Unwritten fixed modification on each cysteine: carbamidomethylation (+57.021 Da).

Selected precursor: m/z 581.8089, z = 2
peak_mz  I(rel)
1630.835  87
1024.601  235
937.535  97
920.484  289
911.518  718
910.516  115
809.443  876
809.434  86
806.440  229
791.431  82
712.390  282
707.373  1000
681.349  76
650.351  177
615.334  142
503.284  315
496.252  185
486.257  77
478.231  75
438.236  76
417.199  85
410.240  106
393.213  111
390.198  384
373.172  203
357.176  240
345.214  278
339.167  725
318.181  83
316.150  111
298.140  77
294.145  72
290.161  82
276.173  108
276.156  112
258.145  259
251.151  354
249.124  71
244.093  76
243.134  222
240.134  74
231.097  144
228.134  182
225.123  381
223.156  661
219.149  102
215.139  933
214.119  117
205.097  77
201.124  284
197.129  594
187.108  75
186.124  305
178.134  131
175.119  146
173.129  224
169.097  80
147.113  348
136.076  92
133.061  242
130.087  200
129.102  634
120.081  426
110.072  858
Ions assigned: 120.081: F immonium; 129.102: y1-H2O+; 130.087: y1-NH3+; 147.113: y1+; 186.124: NV-CO internal; 205.097: GF internal; 214.119: NV internal; 215.139: a2+; 225.123: b2-H2O+; 228.134: LN internal; 243.134: b2+; 244.093: NE internal; 258.145: y2-H2O+; 276.156: y2+; 318.181: GFL internal; 339.167: b3-H2O+; 357.176: b3+; 373.172: y3-NH3+; 390.198: y3+; 438.236: b4-H2O+; 486.257: y4-NH3+; 503.284: y4+; 650.351: y5+; 707.373: y6+; 806.440: y7+; 920.484: y8+
Top candidate: ELNVGFLNEK
Reliability: secure, 99%
Molecular formula: C52H83N13O17
Monoisotopic mass: 1161.6030 Da
Mass error: +0.2 ppm
Bonds covered: 8 of 9
Observed mass: 1161.603 Da
Order taken from the database: E1-L2

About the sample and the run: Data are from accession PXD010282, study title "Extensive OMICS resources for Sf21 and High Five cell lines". The study's record names Spodoptera frugiperda and Trichoplusia ni. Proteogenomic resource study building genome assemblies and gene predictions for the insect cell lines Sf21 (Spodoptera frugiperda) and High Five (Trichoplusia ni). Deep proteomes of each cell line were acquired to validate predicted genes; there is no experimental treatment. The sample: strain: Sf21; material: cells; extract: tryptic peptides, high pH reversed-phase prefractionated; method: MaxQuant Andromeda peak list, HCD FTMS. Digest: trypsin. Fragments with a clear isotope pattern were recalculated as singly charged ions.